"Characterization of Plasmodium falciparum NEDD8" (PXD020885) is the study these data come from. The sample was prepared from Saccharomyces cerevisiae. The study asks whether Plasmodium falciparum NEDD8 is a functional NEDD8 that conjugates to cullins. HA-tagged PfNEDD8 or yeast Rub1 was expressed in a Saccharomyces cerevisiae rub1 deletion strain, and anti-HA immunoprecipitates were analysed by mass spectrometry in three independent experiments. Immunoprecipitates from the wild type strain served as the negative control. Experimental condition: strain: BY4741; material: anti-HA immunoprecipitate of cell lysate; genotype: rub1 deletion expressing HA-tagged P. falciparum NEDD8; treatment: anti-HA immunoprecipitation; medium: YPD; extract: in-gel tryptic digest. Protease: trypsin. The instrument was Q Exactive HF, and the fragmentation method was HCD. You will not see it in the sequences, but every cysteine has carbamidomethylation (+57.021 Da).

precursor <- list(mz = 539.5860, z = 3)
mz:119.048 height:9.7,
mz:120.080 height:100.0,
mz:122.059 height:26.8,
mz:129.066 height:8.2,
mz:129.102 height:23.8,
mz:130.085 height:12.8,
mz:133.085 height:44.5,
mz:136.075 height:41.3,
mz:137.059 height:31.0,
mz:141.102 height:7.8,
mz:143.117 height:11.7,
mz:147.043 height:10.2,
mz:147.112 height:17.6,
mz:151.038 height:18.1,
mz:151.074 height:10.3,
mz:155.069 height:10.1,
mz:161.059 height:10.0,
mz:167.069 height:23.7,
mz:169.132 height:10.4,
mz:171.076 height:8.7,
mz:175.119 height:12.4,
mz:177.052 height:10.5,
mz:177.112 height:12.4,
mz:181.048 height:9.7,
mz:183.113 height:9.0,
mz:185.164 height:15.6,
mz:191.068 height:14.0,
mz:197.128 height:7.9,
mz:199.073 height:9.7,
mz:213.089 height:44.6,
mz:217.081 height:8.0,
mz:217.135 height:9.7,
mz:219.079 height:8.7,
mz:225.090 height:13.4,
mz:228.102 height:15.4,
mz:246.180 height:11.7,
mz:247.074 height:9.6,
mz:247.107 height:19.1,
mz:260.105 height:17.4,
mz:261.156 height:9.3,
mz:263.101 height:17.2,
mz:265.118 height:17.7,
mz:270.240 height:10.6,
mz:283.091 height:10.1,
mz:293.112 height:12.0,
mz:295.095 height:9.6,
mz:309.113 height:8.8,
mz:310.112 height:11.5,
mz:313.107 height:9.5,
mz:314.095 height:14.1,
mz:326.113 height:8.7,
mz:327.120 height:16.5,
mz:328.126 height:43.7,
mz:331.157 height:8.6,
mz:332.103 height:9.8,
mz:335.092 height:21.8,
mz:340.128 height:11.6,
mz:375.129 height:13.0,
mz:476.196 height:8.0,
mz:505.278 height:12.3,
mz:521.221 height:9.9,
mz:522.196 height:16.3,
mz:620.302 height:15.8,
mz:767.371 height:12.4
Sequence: EYLDDTLFDMQVK
Confidence in the match: confident, 99%
Modified residues: none
Molecular formula: C72H109N15O25S
Calculated mass: 1615.7440 Da
Error: -4.8 ppm
Explained intensity: 31%
Protein match: Glycogen phosphorylase (GPH1, P06738)
Neutral mass: 1615.736 Da
Order not shown by the fragments: E1-Y2, L3-D4, D5-L7, M10-Q11
Ion assignments: 120.080 F immonium; 136.075 Y immonium; 129.102 y1-H2O; 265.118 a2; 147.112 y1; 522.196 internal FDMQ; 620.302 y5; 375.129 internal DMQ; 130.085 y1-NH3; 767.371 y6; 505.278 y4; 293.112 b2; 246.180 y2; 521.221 b4